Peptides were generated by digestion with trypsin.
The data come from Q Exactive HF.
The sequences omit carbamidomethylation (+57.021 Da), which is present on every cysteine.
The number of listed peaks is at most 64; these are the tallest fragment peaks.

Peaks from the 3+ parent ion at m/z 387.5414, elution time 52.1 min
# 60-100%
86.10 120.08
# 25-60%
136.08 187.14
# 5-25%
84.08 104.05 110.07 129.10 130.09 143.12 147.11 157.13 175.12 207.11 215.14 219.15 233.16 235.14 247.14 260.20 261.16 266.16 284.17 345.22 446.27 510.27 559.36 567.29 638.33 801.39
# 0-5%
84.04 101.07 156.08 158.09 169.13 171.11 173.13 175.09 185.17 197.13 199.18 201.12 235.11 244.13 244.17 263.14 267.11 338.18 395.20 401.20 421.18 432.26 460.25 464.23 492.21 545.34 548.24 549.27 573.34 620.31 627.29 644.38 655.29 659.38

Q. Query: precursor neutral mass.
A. A neutral mass of 1159.602 Da follows from (m/z − 1.00728) × 3.

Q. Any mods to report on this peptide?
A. No, none.

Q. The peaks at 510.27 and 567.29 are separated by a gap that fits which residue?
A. Observed difference: 57.02. Matching residue: glycine (G). Residue mass: 57.02.

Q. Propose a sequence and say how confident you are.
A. LFVYAGPEHK
Reliability: confident, 99%

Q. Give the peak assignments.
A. y1 at 147.11; y2 at 284.17; y3^2+ at 207.11; y4 at 510.27; y5 at 567.29; y6 at 638.33; y7 at 801.39; b2 at 261.16; y1-18 at 129.10; y1-17 at 130.09; y2-18 at 266.16; y3-18 at 395.20; y6-18 at 620.31; a2 at 233.16; internal FV-28 at 219.15; internal YA at 235.11; internal VY-28 at 235.14; internal FV at 247.14; internal VY at 263.14; internal EH at 267.11; internal GPEH at 421.18; E-18 immonium at 84.04; K-17 immonium at 84.08; L/I immonium at 86.10; H immonium at 110.07; F immonium at 120.08; Y immonium at 136.08

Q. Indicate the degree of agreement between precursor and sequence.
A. Theoretical m/z = 387.5415, thus error = -0.2 ppm.

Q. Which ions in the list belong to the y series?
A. y1, y2, y3, y4, y5, y6 and y7.

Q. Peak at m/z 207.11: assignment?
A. For m/z 207.11, the assignment is y3^2+: the last 3 residues (EHK), charge 2+.